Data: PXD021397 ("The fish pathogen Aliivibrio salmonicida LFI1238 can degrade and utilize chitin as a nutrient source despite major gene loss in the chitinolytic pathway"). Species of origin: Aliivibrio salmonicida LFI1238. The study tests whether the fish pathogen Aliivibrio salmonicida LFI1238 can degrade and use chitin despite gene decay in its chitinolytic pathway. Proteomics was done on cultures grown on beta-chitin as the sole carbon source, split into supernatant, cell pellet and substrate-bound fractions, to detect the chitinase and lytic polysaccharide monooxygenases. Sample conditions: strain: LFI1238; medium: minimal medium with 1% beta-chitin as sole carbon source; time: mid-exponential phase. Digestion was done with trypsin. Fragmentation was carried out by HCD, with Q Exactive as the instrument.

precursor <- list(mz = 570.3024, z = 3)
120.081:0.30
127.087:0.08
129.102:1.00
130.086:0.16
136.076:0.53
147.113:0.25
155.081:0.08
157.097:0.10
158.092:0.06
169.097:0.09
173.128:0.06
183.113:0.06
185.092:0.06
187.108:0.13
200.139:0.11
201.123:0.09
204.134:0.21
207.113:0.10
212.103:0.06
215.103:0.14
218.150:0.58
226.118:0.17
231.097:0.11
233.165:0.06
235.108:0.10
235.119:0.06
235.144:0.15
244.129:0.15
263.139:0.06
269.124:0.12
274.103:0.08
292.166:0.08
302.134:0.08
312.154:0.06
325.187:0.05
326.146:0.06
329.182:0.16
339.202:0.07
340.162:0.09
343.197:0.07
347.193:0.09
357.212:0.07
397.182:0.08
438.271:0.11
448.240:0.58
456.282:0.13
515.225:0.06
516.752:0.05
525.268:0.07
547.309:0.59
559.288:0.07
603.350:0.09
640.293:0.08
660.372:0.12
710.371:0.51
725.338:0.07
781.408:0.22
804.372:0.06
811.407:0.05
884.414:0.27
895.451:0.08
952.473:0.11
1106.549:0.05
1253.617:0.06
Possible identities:
- VDKIFGPGNAYVTEAK 99%
Molecular formula: C78H121N19O24; Monoisotopic mass: 1707.8832 Da; Intensity explained: 80%; Bond coverage: 14 of 15; Protein match: Histidinol dehydrogenase (hisD, B6EJ88); Residues: 200-215; Organism: Aliivibrio salmonicida; Order taken from the database: V1-D2
Interpreted peaks: y_1 (147.113), y_2 (218.150), y_3 (347.193), y_4 (448.240), y_5 (547.309), y_6 (710.371), y_7 (781.408), y_8 (895.451), y_9 (952.473), y_10^2 (525.268), y_11 (1106.549), y_12 (1253.617), b_2 (215.103), b_3 (343.197), b_4 (456.282), b_5 (603.350), b_6 (660.372), y_1-H2O (129.102), y_1-NH3 (130.086), y_2-H2O (200.139), y_2-NH3 (201.123), y_3-H2O (329.182), y_10-NH3^2 (516.752), b_3-H2O (325.187), b_4-H2O (438.271), a_2 (187.108), int GP-CO (127.087), int GP (155.081), int AY-CO (207.113), int GPG (212.103), int TE (231.097), int AY (235.108), int YV-CO (235.144), int DK (244.129), int YV (263.139), int PGN (269.124), int TEA (302.134), int GPGN (326.146), int PGNA (340.162), int DKI (357.212), imm. F (120.081), imm. Y (136.076)